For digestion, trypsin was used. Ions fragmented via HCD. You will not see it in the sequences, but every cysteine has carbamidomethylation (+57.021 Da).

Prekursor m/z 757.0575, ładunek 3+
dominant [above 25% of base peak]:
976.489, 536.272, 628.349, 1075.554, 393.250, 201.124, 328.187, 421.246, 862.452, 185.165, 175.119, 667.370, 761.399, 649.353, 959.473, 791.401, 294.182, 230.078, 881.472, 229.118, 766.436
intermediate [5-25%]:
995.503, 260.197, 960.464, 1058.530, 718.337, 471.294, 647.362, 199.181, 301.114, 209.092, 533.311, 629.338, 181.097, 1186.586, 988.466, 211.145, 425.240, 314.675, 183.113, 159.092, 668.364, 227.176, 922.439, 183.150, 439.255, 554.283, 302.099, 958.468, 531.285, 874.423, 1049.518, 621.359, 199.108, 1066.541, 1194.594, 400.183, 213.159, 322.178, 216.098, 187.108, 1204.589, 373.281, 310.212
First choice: EPLVDIVDNAQVNTNNCLLK [99%]
Modifications: only the fixed ones | Molecular formula: C96H161N27O34S | Monoisotopic mass: 2268.1420 Da | Share of listed intensity explained: 70% | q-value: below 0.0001 | Observed mass: 2268.151 Da | Order not shown by the fragments: E1-V4, L19-K20
Interpreted peaks: 183.150 int. PL-CO | 185.165 int. LV-CO | 199.108 a2 | 199.181 int. LL-CO | 201.124 int. DI-CO | 209.092 b2-H2O | 211.145 int. PL | 213.159 int. LV | 216.098 int. NT | 227.176 int. LL | 229.118 int. DI | 230.078 int. DN | 260.197 y2 | 301.114 int. DNA | 310.212 int. PLV | 322.178 b3-H2O | 328.187 int. LVD | 373.281 y3 | 400.183 int. VDNA | 421.246 b4-H2O | 425.240 int. PLVD | 439.255 b4 | 533.311 y4 | 536.272 b5-H2O | 554.283 b5 | 647.362 y5 | 649.353 b6-H2O | 667.370 b6 | 761.399 y6 | 766.436 b7 | 862.452 y7 | 881.472 b8 | 958.468 y8-H2O | 959.473 y8-NH3 | 976.489 y8 | 995.503 b9 | 1049.518 b10-NH3 | 1058.530 y9-NH3 | 1066.541 b10 | 1075.554 y9 | 1186.586 y10-NH3 | 1194.594 b11